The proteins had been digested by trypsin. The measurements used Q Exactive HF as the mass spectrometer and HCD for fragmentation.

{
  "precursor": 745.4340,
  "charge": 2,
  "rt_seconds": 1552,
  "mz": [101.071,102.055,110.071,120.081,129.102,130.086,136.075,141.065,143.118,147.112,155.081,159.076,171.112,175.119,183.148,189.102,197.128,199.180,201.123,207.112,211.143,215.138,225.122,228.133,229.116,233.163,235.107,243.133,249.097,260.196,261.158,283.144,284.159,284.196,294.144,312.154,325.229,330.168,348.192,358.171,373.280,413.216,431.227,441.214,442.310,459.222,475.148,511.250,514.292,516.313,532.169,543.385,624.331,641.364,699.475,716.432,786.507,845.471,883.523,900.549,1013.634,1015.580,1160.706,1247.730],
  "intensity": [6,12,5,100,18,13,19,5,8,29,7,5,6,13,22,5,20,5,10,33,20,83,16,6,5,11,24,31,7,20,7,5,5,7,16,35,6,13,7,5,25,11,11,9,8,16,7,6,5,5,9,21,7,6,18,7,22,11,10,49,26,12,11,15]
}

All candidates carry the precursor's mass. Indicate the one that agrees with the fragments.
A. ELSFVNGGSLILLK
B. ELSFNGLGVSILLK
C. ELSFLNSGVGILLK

C, i.e. ELSFLNSGVGILLK. Tally of matched b and y ions: 8 for A, 8 for B and 12 for C.

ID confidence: 99%
Peak annotations: 102.055 (a1+); 120.081 (F immonium); 129.102 (y1-H2O+); 130.086 (y1-NH3+); 143.118 (int(GI-CO)); 147.112 (y1+); 171.112 (int(GI)); 201.123 (int(LS)); 207.112 (int(SF-CO)); 215.138 (a2+); 225.122 (b2-H2O+); 228.133 (int(LN)); 233.163 (int(FL-CO)); 235.107 (int(SF)); 243.133 (b2+); 260.196 (y2+); 261.158 (int(FL)); 284.196 (int(GIL)); 312.154 (b3-H2O+); 330.168 (b3+); 348.192 (int(LSF)); 358.171 (int(NSGV)); 373.280 (y3+); 459.222 (b4-H2O+); 543.385 (y5+); 699.475 (y7+); 786.507 (y8+); 883.523 (y9-NH3+); 900.549 (y9+); 1013.634 (y10+); 1160.706 (y11+); 1247.730 (y12+)